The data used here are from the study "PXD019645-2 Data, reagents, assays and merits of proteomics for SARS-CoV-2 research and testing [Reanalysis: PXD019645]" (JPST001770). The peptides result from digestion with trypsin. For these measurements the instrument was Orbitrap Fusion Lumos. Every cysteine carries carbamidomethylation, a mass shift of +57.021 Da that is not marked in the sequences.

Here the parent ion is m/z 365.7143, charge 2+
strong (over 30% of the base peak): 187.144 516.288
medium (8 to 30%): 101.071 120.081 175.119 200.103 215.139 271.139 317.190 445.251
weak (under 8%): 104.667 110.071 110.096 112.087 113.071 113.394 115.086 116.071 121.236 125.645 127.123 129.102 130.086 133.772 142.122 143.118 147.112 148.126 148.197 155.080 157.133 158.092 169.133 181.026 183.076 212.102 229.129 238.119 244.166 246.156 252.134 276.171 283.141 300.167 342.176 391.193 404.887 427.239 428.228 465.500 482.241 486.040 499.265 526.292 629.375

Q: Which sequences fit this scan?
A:
  TLAQAAR (prob. 99%)

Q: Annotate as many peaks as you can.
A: 175.119 y1, 246.156 y2, 317.190 y3, 445.251 y4, 516.288 y5, 629.375 y6, 215.139 b2, 158.092 y1-17, 229.129 y2-17, 300.167 y3-17, 427.239 y4-18, 428.228 y4-17, 499.265 y5-17, 187.144 a2, 200.103 internal AQ, 271.139 internal AQA, 342.176 internal AQAA, 101.071 imm. Q, 112.087 imm. R-17

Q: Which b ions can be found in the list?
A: b2.